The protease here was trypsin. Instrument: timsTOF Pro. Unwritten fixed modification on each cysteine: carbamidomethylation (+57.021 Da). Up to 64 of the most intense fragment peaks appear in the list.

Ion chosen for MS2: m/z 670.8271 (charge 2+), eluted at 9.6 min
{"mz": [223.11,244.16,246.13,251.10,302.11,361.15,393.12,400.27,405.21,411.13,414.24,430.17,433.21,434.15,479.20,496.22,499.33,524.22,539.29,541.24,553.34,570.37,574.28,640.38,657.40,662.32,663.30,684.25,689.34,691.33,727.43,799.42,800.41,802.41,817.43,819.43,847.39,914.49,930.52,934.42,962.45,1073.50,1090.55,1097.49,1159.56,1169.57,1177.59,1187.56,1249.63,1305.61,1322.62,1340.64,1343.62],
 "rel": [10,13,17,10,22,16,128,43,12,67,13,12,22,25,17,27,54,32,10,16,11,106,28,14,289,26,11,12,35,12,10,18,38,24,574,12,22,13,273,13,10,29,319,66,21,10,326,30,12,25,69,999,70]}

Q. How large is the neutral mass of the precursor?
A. Neutral mass = 2 × (m/z − 1.00728) = 1339.640 Da.

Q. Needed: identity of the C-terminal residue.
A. Lysine, i.e. K.

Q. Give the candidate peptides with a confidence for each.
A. YSCLCSAVRPK, 0.99

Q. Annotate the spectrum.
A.
* 223.11 = a2
* 244.16 = y2
* 251.10 = b2
* 361.15 = int. SCL
* 393.12 = b3-H2O
* 400.27 = y3
* 411.13 = b3
* 414.24 = int. SAVR
* 434.15 = int. CLC
* 496.22 = a4
* 499.33 = y4
* 524.22 = b4
* 553.34 = y5-NH3
* 570.37 = y5
* 640.38 = y6-NH3
* 657.40 = y6
* 662.32 = p-NH3(2+)
* 684.25 = b5
* 799.42 = y7-H2O
* 800.41 = y7-NH3
* 817.43 = y7
* 930.52 = y8
* 1090.55 = y9
* 1097.49 = b9
* 1177.59 = y10
* 1340.64 = p